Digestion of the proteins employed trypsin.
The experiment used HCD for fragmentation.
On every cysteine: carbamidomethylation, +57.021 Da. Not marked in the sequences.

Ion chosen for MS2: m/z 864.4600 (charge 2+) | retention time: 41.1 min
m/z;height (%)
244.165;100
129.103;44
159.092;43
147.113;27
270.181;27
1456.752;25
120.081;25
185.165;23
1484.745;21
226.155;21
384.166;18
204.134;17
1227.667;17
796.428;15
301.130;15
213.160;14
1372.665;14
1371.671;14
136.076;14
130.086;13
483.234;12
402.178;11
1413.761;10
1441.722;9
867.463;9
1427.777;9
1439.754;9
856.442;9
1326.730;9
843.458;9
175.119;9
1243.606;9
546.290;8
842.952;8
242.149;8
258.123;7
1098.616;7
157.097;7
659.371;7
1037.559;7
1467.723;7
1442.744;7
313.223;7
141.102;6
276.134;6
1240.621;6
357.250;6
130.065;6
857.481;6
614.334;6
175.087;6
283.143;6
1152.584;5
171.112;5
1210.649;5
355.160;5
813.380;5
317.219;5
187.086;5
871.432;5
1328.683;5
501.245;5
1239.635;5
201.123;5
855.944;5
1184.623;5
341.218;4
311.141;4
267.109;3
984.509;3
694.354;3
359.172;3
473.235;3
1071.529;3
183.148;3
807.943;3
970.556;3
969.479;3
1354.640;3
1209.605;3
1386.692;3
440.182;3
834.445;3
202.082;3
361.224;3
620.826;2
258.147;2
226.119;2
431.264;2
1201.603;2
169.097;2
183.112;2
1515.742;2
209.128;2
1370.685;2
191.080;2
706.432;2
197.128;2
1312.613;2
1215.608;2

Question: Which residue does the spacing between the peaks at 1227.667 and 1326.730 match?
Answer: The observed gap, 99.063, agrees with the residue mass of valine (V), 99.068.

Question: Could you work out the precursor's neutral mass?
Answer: 1726.905 Da; that is (m/z − 1.00728) times 2.

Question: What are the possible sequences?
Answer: {"[Carbamyl]-AWTVEQLRSEQLPK": 0.99}

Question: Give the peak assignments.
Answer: 147.113 [y1]; 244.165 [y2]; 357.250 [y3]; 857.481 [y7]; 970.556 [y8]; 1098.616 [y9]; 1227.667 [y10]; 614.334 [y10(2+)]; 1326.730 [y11]; 1427.777 [y12]; 301.130 [b2]; 402.178 [b3]; 501.245 [b4]; 871.432 [b7]; 1243.606 [b10]; 1371.671 [b11]; 1484.745 [b12]; 129.103 [y1-H2O]; 130.086 [y1-NH3]; 226.155 [y2-H2O]; 1210.649 [y10-NH3]; 384.166 [b3-H2O]; 483.234 [b4-H2O]; 1354.640 [b11-NH3]; 1467.723 [b12-NH3]; 1215.608 [a10]; 1456.752 [a12]; 855.944 [precursor-NH3(2+)]; 183.112 [internal-TV-H2O]; 201.123 [internal-TV]; 242.149 [internal-QL]; 159.092 [imm. W]; 856.442 [precursor-NH3(2+) M+1]; 1372.665 [b11 M+1]

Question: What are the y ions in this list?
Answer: y1, y2, y3, y7, y8, y9, y10, y11 and y12.

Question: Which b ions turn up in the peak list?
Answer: b2, b3, b4, b7, b10, b11 and b12.

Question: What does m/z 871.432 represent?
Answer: The peak at m/z 871.432 is assigned to b7, which represents the first 7 residues (AWTVEQL), charge 1+.

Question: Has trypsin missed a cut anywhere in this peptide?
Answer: Count: 1. Location: after R8.